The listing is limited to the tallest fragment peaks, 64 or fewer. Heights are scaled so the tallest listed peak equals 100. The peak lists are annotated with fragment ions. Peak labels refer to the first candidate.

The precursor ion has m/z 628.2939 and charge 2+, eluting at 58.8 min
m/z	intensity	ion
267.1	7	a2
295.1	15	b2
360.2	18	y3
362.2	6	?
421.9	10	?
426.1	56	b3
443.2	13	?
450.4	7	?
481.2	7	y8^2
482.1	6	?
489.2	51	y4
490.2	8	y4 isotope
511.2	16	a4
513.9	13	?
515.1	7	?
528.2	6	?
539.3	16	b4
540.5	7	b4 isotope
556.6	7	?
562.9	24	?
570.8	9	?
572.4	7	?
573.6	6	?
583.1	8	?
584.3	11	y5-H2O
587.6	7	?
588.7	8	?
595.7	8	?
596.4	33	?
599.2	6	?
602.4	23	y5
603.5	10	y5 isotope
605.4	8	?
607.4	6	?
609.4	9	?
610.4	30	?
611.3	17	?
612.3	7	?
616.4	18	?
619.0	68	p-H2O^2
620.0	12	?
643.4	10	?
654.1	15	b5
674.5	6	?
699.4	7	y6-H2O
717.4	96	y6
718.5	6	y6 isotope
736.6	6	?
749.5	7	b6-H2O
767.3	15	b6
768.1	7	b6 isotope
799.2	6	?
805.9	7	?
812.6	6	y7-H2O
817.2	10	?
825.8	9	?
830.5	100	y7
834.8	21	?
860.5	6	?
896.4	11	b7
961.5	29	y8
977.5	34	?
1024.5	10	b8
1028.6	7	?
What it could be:
1) M[+15.9949]FMIDLEQGR (confidence 0.90)
2) MFM[+15.9949]IDLEQGR (confidence 0.10)
Too few site-determining ions to place the modification firmly.
Precursor error: -0.3 ppm; Bonds covered: 7 of 9; Observed mass: 1254.573 Da; Stretches of unproven order: M1-F2, G9-R10

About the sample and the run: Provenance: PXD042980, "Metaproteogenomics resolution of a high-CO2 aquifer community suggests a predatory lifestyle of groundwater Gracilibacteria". Sample conditions: organism: groundwater microbial community; material: filtered groundwater biomass; setting: high-CO2 cold-water geyser groundwater; extract: SDS protein extract, in-gel tryptic digest. Proteolytic enzyme: trypsin. Precursors were fragmented using CID; instrument: LTQ Orbitrap Elite. Fragment m/z values are accurate only to about 0.5.